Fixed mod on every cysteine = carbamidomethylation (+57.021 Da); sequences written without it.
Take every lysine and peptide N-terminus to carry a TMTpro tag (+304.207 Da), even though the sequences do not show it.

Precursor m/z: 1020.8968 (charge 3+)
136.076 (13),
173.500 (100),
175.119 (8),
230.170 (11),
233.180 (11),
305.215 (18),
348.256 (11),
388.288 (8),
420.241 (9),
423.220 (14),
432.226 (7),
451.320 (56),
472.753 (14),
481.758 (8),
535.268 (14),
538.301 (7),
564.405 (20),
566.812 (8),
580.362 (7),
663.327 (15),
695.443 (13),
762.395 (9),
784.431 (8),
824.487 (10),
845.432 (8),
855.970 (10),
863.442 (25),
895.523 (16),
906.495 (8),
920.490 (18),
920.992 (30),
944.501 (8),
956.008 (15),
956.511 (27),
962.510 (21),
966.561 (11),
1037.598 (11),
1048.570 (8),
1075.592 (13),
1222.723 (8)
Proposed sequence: DDQVTVIGAGVTLHEALAAAEMLK
P(correct): 0.99
Competing matches: none close
Modified residues: only the fixed ones
Calculated mass: 3059.6822 Da
Precursor mass error: -4.5 ppm
Intensity explained: 59%
Backbone bonds with an ion: 17 of 23
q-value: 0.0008
From protein: Transketolase (Tkt, P50137)
Species: Rattus norvegicus
Stretches of unproven order: G8-H14
Explained peaks: 305.215 (cleaved tag), 420.241 (b1), 451.320 (y1), 535.268 (b2), 564.405 (y2), 663.327 (b3), 695.443 (y3), 762.395 (b4), 824.487 (y4), 845.432 (b5-H2O), 855.970 (b14++), 863.442 (b5), 895.523 (y5), 920.490 (b15++), 920.992 (b15++ iso1), 944.501 (b6-H2O), 956.008 (b16++), 956.511 (b16++ iso1), 962.510 (b6), 966.561 (y6), 1037.598 (y7), 1075.592 (b7)

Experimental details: Origin (species): Rattus norvegicus. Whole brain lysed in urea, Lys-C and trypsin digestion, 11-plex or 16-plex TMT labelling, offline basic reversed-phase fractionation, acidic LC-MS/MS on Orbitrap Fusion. Sample details: material: whole brain. Proteolysis was carried out with trypsin. These are HCD spectra acquired on Orbitrap Fusion.